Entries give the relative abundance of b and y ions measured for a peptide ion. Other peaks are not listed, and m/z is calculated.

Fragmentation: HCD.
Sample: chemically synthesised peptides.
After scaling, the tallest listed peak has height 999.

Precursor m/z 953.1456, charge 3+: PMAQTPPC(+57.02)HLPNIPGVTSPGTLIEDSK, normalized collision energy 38
147.113 180 y1
229.101 827 b2
234.145 467 y2
300.138 559 b3
349.172 180 y3
428.196 466 b4
478.214 386 y4
480.256 132 y9²⁺
510.723 205 b9²⁺
529.244 330 b5
567.265 92 b10²⁺
591.298 300 y5
626.297 131 b6
672.813 82 b12²⁺
704.383 199 y6
805.430 143 y7
806.392 115 b15²⁺
862.452 122 y8
883.380 125 b8
959.504 999 y9
1020.439 263 b9
1046.536 271 y10
1133.523 220 b10
1147.584 265 y11
1344.619 150 b12
1400.727 621 y14
1724.906 125 y17

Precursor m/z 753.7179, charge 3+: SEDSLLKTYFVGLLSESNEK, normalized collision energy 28
147.113 27 y1
217.082 81 b2
276.155 11 y2
332.109 43 b3
390.198 64 y3
403.698 54 y7²⁺
419.141 24 b4
460.240 9 y8²⁺
477.230 158 y4
488.751 10 y9²⁺
532.225 42 b5
538.285 27 y10²⁺
592.795 22 b10²⁺
606.273 194 y5
642.330 9 b11²⁺
645.309 57 b6
670.840 124 b12²⁺
693.305 999 y6
727.382 43 b13²⁺
773.404 22 b7
806.389 580 y7
807.922 40 y14²⁺
864.464 37 y15²⁺
874.452 32 b8
919.473 121 y8
964.522 29 y17²⁺
976.495 537 y9
1022.036 57 y18²⁺
1037.515 82 b9
1075.563 73 y10
1184.583 178 b10
1222.631 21 y11
1283.652 48 b11
1340.673 209 b12
1453.757 71 b13

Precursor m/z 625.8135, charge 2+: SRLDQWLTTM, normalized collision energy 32
150.058 635 y1
251.106 933 y2
472.251 285 b4
500.764 224 b8²⁺
600.310 578 b5
786.389 934 b6
899.473 999 b7
1000.521 469 b8

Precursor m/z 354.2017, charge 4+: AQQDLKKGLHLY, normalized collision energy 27
182.081 999 y1
200.103 316 b2
273.158 6 y4²⁺
286.845 5 y7³⁺
295.165 371 y2
301.668 17 y5²⁺
324.539 675 y8³⁺
328.162 27 b3
365.716 112 y6²⁺
373.880 18 b10³⁺
405.568 53 y10³⁺
411.575 6 b11³⁺
429.763 343 y7²⁺
432.224 104 y3
435.246 6 b8²⁺
443.188 62 b4
448.254 62 y11³⁺
486.305 290 y8²⁺
543.819 190 y9²⁺
545.308 24 y4
560.317 119 b10²⁺
602.330 166 y5
607.848 36 y10²⁺
730.425 134 y6
858.520 18 y7

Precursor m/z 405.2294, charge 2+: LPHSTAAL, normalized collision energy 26
132.102 999 y1
203.139 331 y2
211.144 19 b2
304.164 19 b6²⁺
339.682 25 b7²⁺
348.203 61 b3
435.235 28 b4
536.283 61 b5
599.315 14 y6
607.320 367 b6
678.357 862 b7
696.367 90 y7

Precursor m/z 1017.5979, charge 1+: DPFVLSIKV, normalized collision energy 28
360.155 609 b3
446.297 245 y4
459.224 752 b4
559.381 378 y5
572.308 850 b5
659.340 687 b6
772.424 163 b7
902.571 999 y8

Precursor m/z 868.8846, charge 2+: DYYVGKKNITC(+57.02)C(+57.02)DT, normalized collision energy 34
120.066 33 y1
235.092 48 y2
279.098 999 b2
395.123 218 y3
442.161 500 b3
484.745 6 b8²⁺
541.229 38 b4
555.154 107 y4
570.263 10 y9²⁺
591.811 6 b10²⁺
598.251 17 b5
598.774 25 y10²⁺
648.308 30 y11²⁺
656.201 39 y5
671.827 8 b11²⁺
726.346 8 b6
729.839 27 y12²⁺
751.842 14 b12²⁺
769.286 8 y6
809.355 41 b13²⁺
811.371 11 y13²⁺
854.441 26 b7
883.328 7 y7
968.484 33 b8
1011.423 45 y8
1081.568 35 b9
1139.518 15 y9
1182.615 16 b10
1196.540 96 y10
1295.608 16 y11

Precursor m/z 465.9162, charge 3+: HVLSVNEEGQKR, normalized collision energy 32
175.119 287 y1
216.140 9 y3²⁺
237.135 862 b2
244.651 205 y4²⁺
268.663 13 b5²⁺
303.214 120 y2
309.172 111 y5²⁺
325.685 27 b6²⁺
350.219 259 b3
373.693 85 y6²⁺
390.206 34 b7²⁺
430.715 230 y7²⁺
431.272 81 y3
437.251 582 b4
480.249 149 y8²⁺
488.294 999 y4
523.765 270 y9²⁺
536.319 221 b5
580.307 408 y10²⁺
611.315 5 b11²⁺
617.337 632 y5
629.841 106 y11²⁺
650.362 298 b6
746.379 342 y6
779.405 136 b7
860.422 321 y7
908.447 8 b8
959.490 65 y8
965.469 3 b9
1046.522 106 y9
1159.607 6 y10